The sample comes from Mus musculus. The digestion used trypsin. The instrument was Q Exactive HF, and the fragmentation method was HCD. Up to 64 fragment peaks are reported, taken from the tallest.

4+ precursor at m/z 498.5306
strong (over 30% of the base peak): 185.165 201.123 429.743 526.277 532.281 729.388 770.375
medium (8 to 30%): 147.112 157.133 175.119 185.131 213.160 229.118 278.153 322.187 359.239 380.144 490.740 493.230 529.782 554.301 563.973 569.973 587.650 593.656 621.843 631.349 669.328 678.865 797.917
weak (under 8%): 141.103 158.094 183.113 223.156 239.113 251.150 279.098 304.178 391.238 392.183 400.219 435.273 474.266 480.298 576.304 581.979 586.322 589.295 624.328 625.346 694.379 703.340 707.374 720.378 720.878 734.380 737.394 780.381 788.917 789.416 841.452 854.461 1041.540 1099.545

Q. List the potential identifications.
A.
  VLALHTNALAELRDDALR - 0.99

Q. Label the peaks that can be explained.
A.
729.388	y13^2
532.281	y14^3
185.165	a2
429.743	y7^2
797.917	y14^2
678.865	y12^2
593.656	y16^3
631.349	y17^3
359.239	y3
175.119	y1
213.160	b2
529.782	y9^2
322.187	int ALH
621.843	y11^2
569.973	y15^3
586.322	y10^2
251.150	int LH
474.266	y4
854.461	y15^2
720.878	y13-NH3^2
239.113	int HT
400.219	int TNAL
1041.540	y9-NH3
720.378	y13-H2O^2
788.917	y14-H2O^2
223.156	int LH-CO
589.295	y5
435.273	int LALH
841.452	y7-NH3
158.094	y1-NH3

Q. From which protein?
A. Platelet glycoprotein V (Gp5, Q9QZU3), residues 343 to 360.

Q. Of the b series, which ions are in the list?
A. b2.

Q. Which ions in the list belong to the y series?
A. y1, y3, y4, y5, y7, y9, y10, y11, y12, y13, y14, y15, y16 and y17.

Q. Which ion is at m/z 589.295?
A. m/z 589.295 represents y5, namely the last 5 residues (DDALR), charge 1+.